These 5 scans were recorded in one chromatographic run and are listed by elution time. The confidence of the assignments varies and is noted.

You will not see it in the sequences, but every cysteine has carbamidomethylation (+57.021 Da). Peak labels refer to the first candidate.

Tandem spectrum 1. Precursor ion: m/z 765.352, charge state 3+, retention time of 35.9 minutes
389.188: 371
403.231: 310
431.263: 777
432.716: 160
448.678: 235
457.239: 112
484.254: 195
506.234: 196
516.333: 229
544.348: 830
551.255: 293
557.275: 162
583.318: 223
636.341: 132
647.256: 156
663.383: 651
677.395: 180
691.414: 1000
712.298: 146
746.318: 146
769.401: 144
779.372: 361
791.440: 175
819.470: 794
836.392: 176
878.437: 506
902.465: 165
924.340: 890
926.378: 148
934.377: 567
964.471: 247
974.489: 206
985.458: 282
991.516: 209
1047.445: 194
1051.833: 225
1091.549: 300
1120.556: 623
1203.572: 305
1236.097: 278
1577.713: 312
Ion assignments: none made
Best match: no confident match

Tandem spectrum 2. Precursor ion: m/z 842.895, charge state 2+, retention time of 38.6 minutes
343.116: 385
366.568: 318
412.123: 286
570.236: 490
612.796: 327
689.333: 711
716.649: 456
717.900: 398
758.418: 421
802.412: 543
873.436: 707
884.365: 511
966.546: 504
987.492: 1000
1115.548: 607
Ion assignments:
m/z 570.24: b(5)+
m/z 689.33: y(6)+
m/z 802.41: y(7)+
m/z 873.44: y(8)+
m/z 987.49: y(9)+
m/z 1115.55: y(10)+
Best match: (pyro)-QCANLQNAIADAEQR
Confidence: 0.90
Species: Homo sapiens

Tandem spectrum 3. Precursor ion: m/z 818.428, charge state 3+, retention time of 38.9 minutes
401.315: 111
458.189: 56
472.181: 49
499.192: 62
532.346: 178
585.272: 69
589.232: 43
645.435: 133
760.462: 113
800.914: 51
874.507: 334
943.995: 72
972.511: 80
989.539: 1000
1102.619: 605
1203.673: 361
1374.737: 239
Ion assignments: none made
Best match: none found

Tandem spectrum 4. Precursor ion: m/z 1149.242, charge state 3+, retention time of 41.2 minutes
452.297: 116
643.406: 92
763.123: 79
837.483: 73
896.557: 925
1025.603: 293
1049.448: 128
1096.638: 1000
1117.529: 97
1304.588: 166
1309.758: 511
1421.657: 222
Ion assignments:
m/z 896.56: y(10)+
m/z 1025.60: y(11)+
m/z 1049.45: b(10)+
m/z 1096.64: y(12)+
m/z 1309.76: y(14)+
m/z 1421.66: b(14)+
Best match: LVSEGDSM(ox)VDSSVVDSVDADINVAEPGVVVVGAAK
Confidence: 0.60

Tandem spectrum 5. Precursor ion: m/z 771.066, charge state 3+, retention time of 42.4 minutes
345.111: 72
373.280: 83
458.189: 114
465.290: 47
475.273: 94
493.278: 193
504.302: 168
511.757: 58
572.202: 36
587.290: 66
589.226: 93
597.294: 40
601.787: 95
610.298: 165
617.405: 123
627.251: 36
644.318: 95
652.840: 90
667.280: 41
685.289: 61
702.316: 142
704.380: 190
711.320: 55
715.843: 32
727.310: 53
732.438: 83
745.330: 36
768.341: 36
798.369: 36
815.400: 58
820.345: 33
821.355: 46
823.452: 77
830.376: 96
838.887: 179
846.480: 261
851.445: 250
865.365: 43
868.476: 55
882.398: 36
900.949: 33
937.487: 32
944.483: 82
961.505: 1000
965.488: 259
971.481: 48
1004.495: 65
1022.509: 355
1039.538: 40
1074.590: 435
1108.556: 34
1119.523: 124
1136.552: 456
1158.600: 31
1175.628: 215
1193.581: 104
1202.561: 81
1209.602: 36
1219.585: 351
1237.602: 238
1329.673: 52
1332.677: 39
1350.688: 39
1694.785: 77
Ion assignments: none made
Best match: not identified

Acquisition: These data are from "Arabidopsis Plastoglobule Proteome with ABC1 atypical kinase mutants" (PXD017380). Taxon: Arabidopsis thaliana. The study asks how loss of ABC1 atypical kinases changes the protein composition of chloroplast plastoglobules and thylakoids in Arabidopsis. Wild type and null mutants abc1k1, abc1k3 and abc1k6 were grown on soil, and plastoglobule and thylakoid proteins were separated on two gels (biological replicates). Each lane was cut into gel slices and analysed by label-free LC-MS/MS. Protease used: trypsin. Instrument | Q Exactive.